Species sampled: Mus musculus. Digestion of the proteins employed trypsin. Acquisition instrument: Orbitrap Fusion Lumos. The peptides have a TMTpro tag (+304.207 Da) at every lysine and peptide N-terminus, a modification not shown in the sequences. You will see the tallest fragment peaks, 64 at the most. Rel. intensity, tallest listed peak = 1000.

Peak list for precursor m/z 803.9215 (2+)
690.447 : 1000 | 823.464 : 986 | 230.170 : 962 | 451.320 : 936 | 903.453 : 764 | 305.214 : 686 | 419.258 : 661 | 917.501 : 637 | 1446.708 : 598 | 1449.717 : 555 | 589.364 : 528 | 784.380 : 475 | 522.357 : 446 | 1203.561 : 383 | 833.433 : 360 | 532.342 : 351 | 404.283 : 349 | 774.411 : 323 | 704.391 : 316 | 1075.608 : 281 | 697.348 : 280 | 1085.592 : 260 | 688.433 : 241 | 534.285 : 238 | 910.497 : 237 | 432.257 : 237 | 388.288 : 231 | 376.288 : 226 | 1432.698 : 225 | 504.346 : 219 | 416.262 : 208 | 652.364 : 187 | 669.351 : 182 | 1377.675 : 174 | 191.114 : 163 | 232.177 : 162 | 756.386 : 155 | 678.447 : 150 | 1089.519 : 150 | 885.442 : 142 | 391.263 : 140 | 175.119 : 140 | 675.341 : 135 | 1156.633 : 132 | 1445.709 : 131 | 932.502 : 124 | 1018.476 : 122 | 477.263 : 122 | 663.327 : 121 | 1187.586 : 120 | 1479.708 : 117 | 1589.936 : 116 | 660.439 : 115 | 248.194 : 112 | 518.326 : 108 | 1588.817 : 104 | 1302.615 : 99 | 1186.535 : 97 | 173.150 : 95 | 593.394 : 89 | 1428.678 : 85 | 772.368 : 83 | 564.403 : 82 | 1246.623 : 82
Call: DNYSPGW(+31.99)K
Posterior probability: 85%
Alternatives: VNSDEVGGEALGR [5%]
The evidence is split between these peptides.
Modified residues: dioxidation on W7
Elemental formula: C60[13C]14H109N13[15N]4O22
Theoretical neutral mass: 1605.8284 Da
Intensity explained: 24%
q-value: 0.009
Measured neutral mass: 1605.828 Da
Peak labels for the first candidate:
ion	m/z
cleaved tag	305.214
y1	451.320
b2	534.285
y2-NH3	652.364
a3	669.351
b3	697.348
a4	756.386
b4	784.380
y4	823.464
y5	910.497